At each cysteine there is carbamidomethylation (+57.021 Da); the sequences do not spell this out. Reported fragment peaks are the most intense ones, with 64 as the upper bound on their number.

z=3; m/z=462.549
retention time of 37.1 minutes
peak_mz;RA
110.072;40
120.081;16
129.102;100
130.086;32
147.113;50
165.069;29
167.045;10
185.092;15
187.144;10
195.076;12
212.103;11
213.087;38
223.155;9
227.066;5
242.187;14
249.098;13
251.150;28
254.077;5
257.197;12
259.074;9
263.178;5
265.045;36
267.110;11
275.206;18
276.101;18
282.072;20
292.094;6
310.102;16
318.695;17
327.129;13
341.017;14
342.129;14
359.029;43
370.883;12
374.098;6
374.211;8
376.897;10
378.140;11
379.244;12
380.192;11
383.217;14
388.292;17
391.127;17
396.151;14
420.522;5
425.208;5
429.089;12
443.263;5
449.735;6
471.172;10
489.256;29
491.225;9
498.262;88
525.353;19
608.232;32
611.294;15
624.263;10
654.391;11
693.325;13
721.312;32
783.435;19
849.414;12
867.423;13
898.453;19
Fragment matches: 110.072 = immonium H, 129.102 = y1-H2O, 130.086 = y1-NH3, 147.113 = y1, 212.103 = b2-CH4SO, 257.197 = y2-H2O, 259.074 = b2-NH3, 263.178 = y4^2+, 275.206 = y2, 276.101 = b2, 318.695 = y5-H2O^2+, 327.129 = b3-CH4SO, 342.129 = PDE internal, 374.098 = b3-NH3, 378.140 = EEH-H2O internal, 379.244 = HLK internal, 380.192 = EHL internal, 383.217 = y6-H2O^2+, 388.292 = y3, 391.127 = b3, 396.151 = EEH internal, 449.735 = y7^2+, 471.172 = PDEE internal, 489.256 = y8-H2O^2+, 498.262 = y8^2+, 525.353 = y4, 608.232 = PDEEH internal, 611.294 = y10-NH3^2+, 654.391 = y5, 693.325 = parent^2+, 721.312 = PDEEHL internal, 783.435 = y6, 898.453 = y7
Assignment: M(ox)QDPDEEHLKK
Estimated probability: 0.99
Modifications: oxidation on M1; Elemental formula: C57H92N16O22S; Monoisotopic mass: 1384.6293 Da; Explained intensity: 62%; Bonds covered: 9 of 10; Protein match: PDZ and LIM domain protein 7 (PDLIM7, Q9NR12); Taxon: Homo sapiens; Measured neutral mass: 1384.625 Da

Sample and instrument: Sample from Homo sapiens. How were the ions fragmented? By HCD.